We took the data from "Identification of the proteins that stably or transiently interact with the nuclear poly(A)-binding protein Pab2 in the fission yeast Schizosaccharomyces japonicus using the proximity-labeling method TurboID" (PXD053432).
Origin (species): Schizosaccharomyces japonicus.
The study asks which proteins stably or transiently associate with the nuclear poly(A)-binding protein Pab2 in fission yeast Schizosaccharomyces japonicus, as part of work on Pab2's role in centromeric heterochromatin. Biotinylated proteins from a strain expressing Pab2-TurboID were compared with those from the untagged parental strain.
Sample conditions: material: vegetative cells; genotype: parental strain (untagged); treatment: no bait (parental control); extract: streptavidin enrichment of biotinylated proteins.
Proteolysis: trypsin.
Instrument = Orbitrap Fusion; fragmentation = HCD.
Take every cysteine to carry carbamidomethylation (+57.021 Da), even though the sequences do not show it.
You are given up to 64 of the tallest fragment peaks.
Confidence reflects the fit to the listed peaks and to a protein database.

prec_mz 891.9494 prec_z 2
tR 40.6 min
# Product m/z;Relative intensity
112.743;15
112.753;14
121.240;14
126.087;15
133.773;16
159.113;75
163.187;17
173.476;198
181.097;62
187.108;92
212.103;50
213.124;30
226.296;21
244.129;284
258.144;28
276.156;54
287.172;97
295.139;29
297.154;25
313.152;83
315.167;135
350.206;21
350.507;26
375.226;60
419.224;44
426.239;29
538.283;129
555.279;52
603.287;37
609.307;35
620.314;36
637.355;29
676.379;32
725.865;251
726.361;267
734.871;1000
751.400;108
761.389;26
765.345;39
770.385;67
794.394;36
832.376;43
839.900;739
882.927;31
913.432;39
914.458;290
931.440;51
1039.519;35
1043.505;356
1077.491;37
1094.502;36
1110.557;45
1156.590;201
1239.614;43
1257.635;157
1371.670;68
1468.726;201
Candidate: SVGAPNTLEYNVYVEK, very strong, 99%
Share of listed intensity explained: 72% | Bond coverage: 13 of 15 | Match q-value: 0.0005 | Protein: Inorganic pyrophosphatase (ipp1, B6K0W1) | Species: Schizosaccharomyces japonicus | Order not fixed by the main ion series: S1-V2, E15-K16
Peaks accounted for: a2+ at 159.113, b2+ at 187.108, internal PN at 212.103, b3+ at 244.129, y2-H2O+ at 258.144, y2+ at 276.156, a4+ at 287.172, internal PNT-H2O at 295.139, b4-H2O+ at 297.154, internal PNT at 313.152, b4+ at 315.167, y3+ at 375.226, y4+ at 538.283, internal PNTLE at 555.279, b7-H2O+ at 609.307, y10-H2O++ at 620.314, y5+ at 637.355, y12-H2O++ at 725.865, y12-NH3++ at 726.361, y12++ at 734.871, y6+ at 751.400, y13-H2O++ at 761.389, y13++ at 770.385, y7+ at 914.458, y8+ at 1043.505, y9+ at 1156.590, y10-H2O+ at 1239.614, y10+ at 1257.635, y11+ at 1371.670, y12+ at 1468.726